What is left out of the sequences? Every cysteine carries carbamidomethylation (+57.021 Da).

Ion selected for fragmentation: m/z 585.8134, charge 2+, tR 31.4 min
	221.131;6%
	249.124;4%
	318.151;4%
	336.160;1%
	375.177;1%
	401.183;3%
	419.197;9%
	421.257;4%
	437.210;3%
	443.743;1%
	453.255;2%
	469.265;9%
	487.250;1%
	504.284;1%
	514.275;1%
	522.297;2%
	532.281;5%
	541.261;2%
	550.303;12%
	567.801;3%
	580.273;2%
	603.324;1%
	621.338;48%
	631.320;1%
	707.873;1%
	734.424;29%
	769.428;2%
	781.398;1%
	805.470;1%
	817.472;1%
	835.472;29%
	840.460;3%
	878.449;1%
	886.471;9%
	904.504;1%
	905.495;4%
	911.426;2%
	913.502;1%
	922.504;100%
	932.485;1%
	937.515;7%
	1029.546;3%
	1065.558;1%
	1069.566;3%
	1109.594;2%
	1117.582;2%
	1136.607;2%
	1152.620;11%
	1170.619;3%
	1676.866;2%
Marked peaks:
421.257: y3+
550.303: y4+
621.338: y5+
734.424: y6+
835.472: y7+
922.504: y8+
1069.566: y9+
249.124: b2+
336.160: b3+
437.210: b4+
817.472: y7-H2O+
904.504: y8-H2O+
318.151: b3-H2O+
419.197: b4-H2O+
532.281: b5-H2O+
603.324: b6-H2O+
221.131: a2+
1170.619: precursor+
Possible peptides: {"TFSTIAEFVR": "99%"}
Modifications: none
Elemental formula: C54H83N13O16
Explained intensity: 75%
Bonds covered: 7 of 9
Species: Phytophthora nicotianae
Precursor neutral mass: 1169.612 Da
Stretches of unproven order: F8-R10

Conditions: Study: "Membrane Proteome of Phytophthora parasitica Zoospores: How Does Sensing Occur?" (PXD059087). Taxon: Phytophthora nicotianae. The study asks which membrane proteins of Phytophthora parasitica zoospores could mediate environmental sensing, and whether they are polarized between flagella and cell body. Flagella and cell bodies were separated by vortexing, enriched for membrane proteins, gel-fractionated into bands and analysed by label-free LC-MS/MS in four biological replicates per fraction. Sample details: material: zoospore flagella membrane fraction; time: zoospore stage; medium: V8 liquid medium, then 2% water agar for 7 days, zoospores released in water; extract: membrane-enriched (Mem-PER), SDS-PAGE gel band in-gel tryptic digest. Proteins were digested with trypsin. The experiment used timsTOF Pro as its mass spectrometer.